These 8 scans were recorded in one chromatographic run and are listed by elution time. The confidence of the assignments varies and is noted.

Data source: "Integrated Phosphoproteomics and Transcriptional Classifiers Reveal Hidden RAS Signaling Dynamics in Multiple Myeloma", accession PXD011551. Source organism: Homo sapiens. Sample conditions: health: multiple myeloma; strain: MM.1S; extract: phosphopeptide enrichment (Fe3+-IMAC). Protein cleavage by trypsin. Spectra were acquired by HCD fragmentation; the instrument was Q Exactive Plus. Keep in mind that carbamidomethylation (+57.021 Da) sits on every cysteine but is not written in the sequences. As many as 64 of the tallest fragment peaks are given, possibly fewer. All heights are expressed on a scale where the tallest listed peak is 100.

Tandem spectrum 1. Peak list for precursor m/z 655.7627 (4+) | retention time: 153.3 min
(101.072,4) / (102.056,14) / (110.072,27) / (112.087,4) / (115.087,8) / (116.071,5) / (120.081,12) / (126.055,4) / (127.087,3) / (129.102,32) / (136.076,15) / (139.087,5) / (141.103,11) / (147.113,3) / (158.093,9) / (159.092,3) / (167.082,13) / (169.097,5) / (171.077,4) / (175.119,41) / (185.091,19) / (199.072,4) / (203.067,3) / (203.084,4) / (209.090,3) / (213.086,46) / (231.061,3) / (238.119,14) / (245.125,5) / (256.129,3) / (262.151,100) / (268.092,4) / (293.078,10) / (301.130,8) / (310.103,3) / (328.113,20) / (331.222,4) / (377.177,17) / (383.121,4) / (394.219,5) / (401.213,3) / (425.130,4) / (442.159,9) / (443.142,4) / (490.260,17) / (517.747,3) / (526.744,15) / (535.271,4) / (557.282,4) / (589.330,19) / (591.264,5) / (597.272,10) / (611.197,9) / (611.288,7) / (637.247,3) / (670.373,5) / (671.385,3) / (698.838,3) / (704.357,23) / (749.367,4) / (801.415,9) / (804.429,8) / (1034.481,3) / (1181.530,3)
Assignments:
- 101.072: Imm-Q
- 102.056: Imm-E
- 110.072: Imm-H
- 112.087: Imm-R-NH3
- 120.081: b2-H2O^2+
- 136.076: Imm-Y
- 158.093: y1-NH3
- 175.119: y1
- 185.091: PD-CO internal
- 203.067: DS internal
- 213.086: PD internal
- 231.061: DD internal
- 245.125: y2-NH3
- 262.151: y2
- 301.130: HY internal
- 328.113: PDD internal
- 377.177: y3
- 394.219: b3
- 401.213: y7^2+
- 442.159: PDDN internal
- 490.260: y4
- 557.282: b4
- 589.330: y5
- 670.373: b5
- 704.357: y6
- 801.415: y7
Top hit: KQHYLS(+79.97)S(+79.97)EDEPDDNPDVLDSR as its M+1 isotope (confidence 0.85)
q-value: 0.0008
Order taken from the database: K1-H3, S6-N14

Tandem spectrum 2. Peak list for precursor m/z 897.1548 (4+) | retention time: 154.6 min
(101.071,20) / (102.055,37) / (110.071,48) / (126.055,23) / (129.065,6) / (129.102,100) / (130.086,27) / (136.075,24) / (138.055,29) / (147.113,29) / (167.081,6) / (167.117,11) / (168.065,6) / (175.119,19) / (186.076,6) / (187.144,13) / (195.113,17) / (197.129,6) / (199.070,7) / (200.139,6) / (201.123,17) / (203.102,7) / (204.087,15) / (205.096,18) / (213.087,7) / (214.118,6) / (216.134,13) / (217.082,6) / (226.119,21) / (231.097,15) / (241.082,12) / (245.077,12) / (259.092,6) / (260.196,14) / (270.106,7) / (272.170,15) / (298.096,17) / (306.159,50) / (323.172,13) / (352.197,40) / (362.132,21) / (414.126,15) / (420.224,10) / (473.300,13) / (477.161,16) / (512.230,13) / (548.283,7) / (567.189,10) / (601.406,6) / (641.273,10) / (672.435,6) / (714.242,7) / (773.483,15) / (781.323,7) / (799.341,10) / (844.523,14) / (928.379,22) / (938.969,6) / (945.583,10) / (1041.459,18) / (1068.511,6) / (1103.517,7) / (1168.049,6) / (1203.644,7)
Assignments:
- 101.071: Imm-Q
- 102.055: Imm-E
- 110.071: Imm-H
- 129.102: y1-H2O
- 130.086: y1-NH3
- 147.113: y1
- 187.144: a2
- 197.129: b2-H2O
- 260.196: y2
- 352.197: b3
- 473.300: y4
- 512.230: b4
- 601.406: y5
- 641.273: b5
- 672.435: y6
- 773.483: y7
- 781.323: b7-H2O
- 799.341: b7
- 844.523: y8
- 928.379: b8
- 945.583: y9
- 1041.459: b9
- 1203.644: y11
Top hit: TLHCEGTEINS(+79.97)DDEQESKEVEETATAKNVLK as its M+1 isotope (confidence 0.50) / TLHCEGTEINSDDEQES(+79.97)KEVEETATAKNVLK as its M+1 isotope (confidence 0.45)

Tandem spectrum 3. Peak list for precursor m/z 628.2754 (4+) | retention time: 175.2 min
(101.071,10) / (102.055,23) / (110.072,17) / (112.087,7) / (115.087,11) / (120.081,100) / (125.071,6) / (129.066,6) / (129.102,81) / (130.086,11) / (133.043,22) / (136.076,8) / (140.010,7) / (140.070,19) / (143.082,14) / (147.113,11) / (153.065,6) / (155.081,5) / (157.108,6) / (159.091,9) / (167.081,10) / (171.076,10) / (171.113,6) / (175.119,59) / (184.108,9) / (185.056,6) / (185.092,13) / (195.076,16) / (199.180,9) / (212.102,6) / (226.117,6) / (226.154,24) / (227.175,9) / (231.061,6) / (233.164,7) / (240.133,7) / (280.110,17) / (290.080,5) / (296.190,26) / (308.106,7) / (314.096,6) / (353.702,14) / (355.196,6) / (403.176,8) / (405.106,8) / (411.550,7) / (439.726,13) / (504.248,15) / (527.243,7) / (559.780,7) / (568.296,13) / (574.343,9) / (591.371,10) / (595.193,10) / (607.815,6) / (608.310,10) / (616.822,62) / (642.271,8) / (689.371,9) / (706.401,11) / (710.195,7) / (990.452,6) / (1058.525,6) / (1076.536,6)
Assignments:
- 101.071: a1
- 102.055: Imm-E
- 112.087: Imm-R-NH3
- 120.081: Imm-F
- 133.043: Imm-C(cam)
- 157.108: y1-H2O
- 175.119: y1
- 212.102: b2-H3PO4
- 226.154: PK internal
- 231.061: DD internal
- 280.110: CF-CO internal
- 290.080: EC internal
- 296.190: y4^2+
- 308.106: CF internal
- 353.702: y5^2+
- 355.196: PKE internal
- 405.106: DEC internal
- 411.550: y10^3+
- 439.726: y7^2+
- 504.248: y8^2+
- 527.243: PKEGD internal
- 559.780: y9-NH3^2+
- 568.296: y9^2+
- 574.343: y4-NH3
- 591.371: y4
- 607.815: y10-H2O^2+
- 608.310: y10-NH3^2+
- 616.822: y10^2+
- 642.271: PKEGDD internal
- 689.371: y5-NH3
- 706.401: y5
- 710.195: b6-H2O
Top hit: QT(+79.97)STDDECFIPKEGDDFLRR as its M+1 isotope (confidence 0.40) / QTS(+79.97)TDDECFIPKEGDDFLRR as its M+1 isotope (confidence 0.30) / QTST(+79.97)DDECFIPKEGDDFLRR as its M+1 isotope (confidence 0.20)

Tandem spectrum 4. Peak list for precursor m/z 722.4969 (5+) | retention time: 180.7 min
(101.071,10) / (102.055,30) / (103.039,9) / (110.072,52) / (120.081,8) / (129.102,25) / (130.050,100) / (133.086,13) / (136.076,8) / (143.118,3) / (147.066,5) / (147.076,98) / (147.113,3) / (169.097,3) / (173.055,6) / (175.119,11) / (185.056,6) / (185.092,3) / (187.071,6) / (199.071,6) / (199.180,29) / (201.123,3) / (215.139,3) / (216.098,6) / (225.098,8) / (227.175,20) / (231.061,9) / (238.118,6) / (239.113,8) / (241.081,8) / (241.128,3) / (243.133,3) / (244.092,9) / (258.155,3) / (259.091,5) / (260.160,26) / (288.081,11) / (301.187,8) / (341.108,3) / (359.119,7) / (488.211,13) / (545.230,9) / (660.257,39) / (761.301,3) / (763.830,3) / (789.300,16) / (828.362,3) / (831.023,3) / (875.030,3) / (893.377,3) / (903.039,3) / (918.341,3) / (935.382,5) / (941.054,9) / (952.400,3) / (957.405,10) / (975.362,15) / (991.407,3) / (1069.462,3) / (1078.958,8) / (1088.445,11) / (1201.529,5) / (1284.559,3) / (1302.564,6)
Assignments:
- 101.071: Imm-Q
- 102.055: Imm-E
- 110.072: Imm-H
- 130.050: y1-NH3
- 147.076: y1
- 173.055: DG internal
- 187.071: EG internal
- 199.180: LL-CO internal
- 215.139: LT internal
- 216.098: QD-CO internal
- 225.098: HS internal
- 227.175: LL internal
- 231.061: DD internal
- 239.113: TH internal
- 241.081: EE-H2O internal
- 241.128: b2-NH3
- 243.133: y2-NH3
- 244.092: QD internal
- 258.155: b2
- 259.091: EE internal
- 260.160: y2
- 288.081: DDG internal
- 359.119: ADDG internal
- 488.211: b4
- 545.230: b5
- 660.257: b6
- 761.301: a7
- 763.830: b14^2+
- 789.300: b7
- 828.362: b15^2+
- 918.341: b8
- 935.382: b24^3+
- 957.405: b17^2+
- 975.362: b9
- 1069.462: b19-H2O^2+
- 1088.445: b10
- 1201.529: b11
- 1284.559: b12-H2O
Top hit: TRDDGDEEGLLTHSEEELEHS(+79.97)QDTDADDGALQ as its M+1 isotope (confidence 0.60) / TRDDGDEEGLLTHSEEELEHSQDT(+79.97)DADDGALQ as its M+1 isotope (confidence 0.35)

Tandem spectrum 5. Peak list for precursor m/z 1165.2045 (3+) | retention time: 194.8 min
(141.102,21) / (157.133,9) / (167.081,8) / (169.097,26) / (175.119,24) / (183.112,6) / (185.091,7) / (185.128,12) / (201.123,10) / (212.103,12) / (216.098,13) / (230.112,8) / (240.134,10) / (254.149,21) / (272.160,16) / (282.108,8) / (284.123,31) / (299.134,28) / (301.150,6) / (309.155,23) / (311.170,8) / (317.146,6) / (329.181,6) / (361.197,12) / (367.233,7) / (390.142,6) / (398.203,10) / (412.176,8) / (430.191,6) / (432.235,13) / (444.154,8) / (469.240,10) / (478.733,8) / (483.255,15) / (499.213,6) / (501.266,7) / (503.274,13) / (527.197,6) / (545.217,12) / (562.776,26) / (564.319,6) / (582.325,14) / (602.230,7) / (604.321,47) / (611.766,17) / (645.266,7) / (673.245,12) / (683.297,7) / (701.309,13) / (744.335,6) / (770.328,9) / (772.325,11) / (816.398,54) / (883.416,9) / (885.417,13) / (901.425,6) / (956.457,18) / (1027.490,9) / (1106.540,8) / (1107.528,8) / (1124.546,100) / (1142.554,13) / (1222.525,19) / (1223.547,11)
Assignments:
- 141.102: PA-CO internal
- 157.133: a2
- 167.081: PS-H2O internal
- 169.097: PA internal
- 175.119: y1
- 183.112: LS-H2O internal
- 185.091: PS internal
- 185.128: b2
- 201.123: LS internal
- 212.103: QT-H2O internal
- 216.098: SQ internal
- 230.112: QT internal
- 240.134: PAA internal
- 254.149: b3-H2O
- 272.160: b3
- 284.123: PAD internal
- 299.134: SQT-H2O internal
- 311.170: LSQ-H2O internal
- 317.146: SQT internal
- 329.181: LSQ internal
- 361.197: y2
- 390.142: CTGA internal
- 430.191: PSSGT internal
- 432.235: y3
- 444.154: PADC internal
- 478.733: y9-H3PO4^2+
- 483.255: b5-H2O
- 501.266: b5
- 503.274: y4
- 562.776: y11-H3PO4^2+
- 582.325: b6-H2O
- 604.321: y5
- 611.766: y11^2+
- 816.398: y7
- 885.417: y8-H3PO4
- 956.457: y9-H3PO4
- 1027.490: y10-H3PO4
- 1124.546: y11-H3PO4
- 1222.525: y11
- 1223.547: y24-H2O^2+
Top hit: ALSQTVPSSGTNGVSLPADCTGAVPAAS(+79.97)PDTAAWR as its M+1 isotope (confidence 0.90)
Order taken from the database: A1-L2, Q4-T5, V6-V24, P25-S28, P29-D30

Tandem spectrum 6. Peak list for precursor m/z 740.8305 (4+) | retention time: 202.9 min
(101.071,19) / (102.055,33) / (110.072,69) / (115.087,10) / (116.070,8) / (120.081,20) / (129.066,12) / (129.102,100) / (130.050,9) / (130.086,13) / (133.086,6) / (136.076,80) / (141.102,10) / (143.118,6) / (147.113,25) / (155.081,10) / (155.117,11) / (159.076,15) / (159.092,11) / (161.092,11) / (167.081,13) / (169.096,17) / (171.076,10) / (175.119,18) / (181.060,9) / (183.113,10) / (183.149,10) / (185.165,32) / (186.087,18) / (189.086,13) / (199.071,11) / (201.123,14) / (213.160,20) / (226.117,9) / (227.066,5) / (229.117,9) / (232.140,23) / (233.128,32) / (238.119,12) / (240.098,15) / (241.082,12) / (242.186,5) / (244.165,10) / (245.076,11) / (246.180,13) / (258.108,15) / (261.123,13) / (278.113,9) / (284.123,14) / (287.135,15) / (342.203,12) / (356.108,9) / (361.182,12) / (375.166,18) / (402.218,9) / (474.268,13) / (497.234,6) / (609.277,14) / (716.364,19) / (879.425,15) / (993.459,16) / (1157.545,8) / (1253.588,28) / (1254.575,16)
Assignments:
- 101.071: Imm-Q
- 102.055: Imm-E
- 136.076: Imm-Y
- 161.092: a2
- 171.076: b2-H2O
- 175.119: y1
- 189.086: b2
- 232.140: y2
- 258.108: b3-H3PO4
- 287.135: TGQ internal
- 361.182: y3
- 375.166: PYN internal
- 474.268: y4
- 497.234: y8^2+
- 716.364: y6
- 879.425: y7
- 993.459: y8
- 1253.588: y10
Top hit: TSS(+79.97)ISGPLS(+79.97)PAYTGQVPYNYNQLEGR as its M+1 isotope (confidence 0.25) / TSSIS(+79.97)GPLS(+79.97)PAYTGQVPYNYNQLEGR as its M+1 isotope (confidence 0.20) / TSSISGPLS(+79.97)PAY(+79.97)TGQVPYNYNQLEGR as its M+1 isotope (confidence 0.10) / TSSISGPLS(+79.97)PAYT(+79.97)GQVPYNYNQLEGR as its M+1 isotope (confidence 0.10)

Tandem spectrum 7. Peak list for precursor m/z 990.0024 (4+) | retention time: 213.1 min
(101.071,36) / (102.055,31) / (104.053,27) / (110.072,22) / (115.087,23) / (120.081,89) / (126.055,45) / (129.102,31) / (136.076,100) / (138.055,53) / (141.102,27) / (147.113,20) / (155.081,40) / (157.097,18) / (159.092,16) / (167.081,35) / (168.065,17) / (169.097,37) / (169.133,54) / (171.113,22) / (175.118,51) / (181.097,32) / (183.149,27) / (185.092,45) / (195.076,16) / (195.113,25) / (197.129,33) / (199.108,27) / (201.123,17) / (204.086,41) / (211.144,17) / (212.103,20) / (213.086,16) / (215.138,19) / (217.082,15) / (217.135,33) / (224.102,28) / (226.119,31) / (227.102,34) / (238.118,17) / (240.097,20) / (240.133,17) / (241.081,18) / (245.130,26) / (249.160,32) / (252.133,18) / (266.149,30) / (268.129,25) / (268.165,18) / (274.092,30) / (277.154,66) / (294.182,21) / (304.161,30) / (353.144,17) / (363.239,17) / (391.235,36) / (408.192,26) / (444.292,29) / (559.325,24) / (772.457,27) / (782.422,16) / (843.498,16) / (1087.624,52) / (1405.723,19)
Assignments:
- 101.071: Imm-Q
- 102.055: Imm-E
- 104.053: Imm-M
- 120.081: Imm-F
- 136.076: Imm-Y
- 175.118: y1
- 226.119: APG internal
- 249.160: a2
- 266.149: PAP internal
- 268.165: VPA internal
- 277.154: b2
- 294.182: PPV internal
- 408.192: b3
- 444.292: y4
- 559.325: PPPVPA internal
- 772.457: y7
- 843.498: y8
- 1087.624: y10
- 1405.723: y14
Top hit: YLMLPAPMLGSAET(+79.97)PPPVPAPGSPVSGSSPFATQVGVIR as its M+1 isotope (confidence 0.25) / YLMLPAPMLGS(+79.97)AETPPPVPAPGSPVSGSSPFATQVGVIR as its M+1 isotope (confidence 0.15) / YLMLPAPMLGSAETPPPVPAPGS(+79.97)PVSGSSPFATQVGVIR as its M+1 isotope (confidence 0.10)

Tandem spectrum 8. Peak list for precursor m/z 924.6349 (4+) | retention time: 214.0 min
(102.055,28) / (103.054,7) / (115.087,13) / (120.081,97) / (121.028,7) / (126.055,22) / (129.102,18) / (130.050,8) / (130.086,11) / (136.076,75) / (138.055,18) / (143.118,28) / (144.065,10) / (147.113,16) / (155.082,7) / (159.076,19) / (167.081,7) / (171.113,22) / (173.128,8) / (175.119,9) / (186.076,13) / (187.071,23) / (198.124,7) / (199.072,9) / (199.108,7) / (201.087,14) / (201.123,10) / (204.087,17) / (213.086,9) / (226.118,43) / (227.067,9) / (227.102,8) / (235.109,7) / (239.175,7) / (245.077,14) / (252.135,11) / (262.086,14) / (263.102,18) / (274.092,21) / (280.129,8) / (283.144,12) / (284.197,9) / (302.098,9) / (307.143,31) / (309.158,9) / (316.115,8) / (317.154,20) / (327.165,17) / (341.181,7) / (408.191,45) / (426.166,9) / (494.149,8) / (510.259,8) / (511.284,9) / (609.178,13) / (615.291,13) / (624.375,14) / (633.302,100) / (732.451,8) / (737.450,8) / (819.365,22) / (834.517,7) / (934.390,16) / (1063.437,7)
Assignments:
- 102.055: Imm-E
- 120.081: Imm-F
- 129.102: y1-H2O
- 130.086: y1-NH3
- 136.076: Imm-Y
- 143.118: a2
- 147.113: y1
- 159.076: GT internal
- 171.113: b2
- 173.128: TV-CO internal
- 187.071: DA internal
- 198.124: PQ-CO internal
- 199.108: EP-CO internal
- 201.087: AE internal
- 201.123: TV internal
- 226.118: PQ internal
- 227.067: DE-H2O internal
- 227.102: EP internal
- 235.109: FD-CO internal
- 245.077: DE internal
- 262.086: TC internal
- 263.102: FD internal
- 284.197: b3
- 302.098: EDG internal
- 307.143: y2
- 309.158: PQT-H2O internal
- 316.115: DAE internal
- 317.154: y5^2+
- 327.165: PQT internal
- 408.191: y3
- 426.166: YFD internal
- 511.284: b6-H3PO4
- 615.291: y5-H2O
- 624.375: b7-H3PO4
- 633.302: y5
- 737.450: b8-H3PO4
- 819.365: y7
- 934.390: y8
- 1063.437: y9
Top hit: GLLGTS(+79.97)LLLDTVES(+79.97)ESDDEYFDAEDGEPQTCK as its M+2 isotope (confidence 0.15) / GLLGTS(+79.97)LLLDTVESES(+79.97)DDEYFDAEDGEPQTCK as its M+2 isotope (confidence 0.10) / GLLGTS(+79.97)LLLDT(+79.97)VESESDDEYFDAEDGEPQTCK as its M+2 isotope (confidence 0.10) / GLLGTS(+79.97)LLLDTVESESDDEY(+79.97)FDAEDGEPQTCK as its M+2 isotope (confidence 0.10)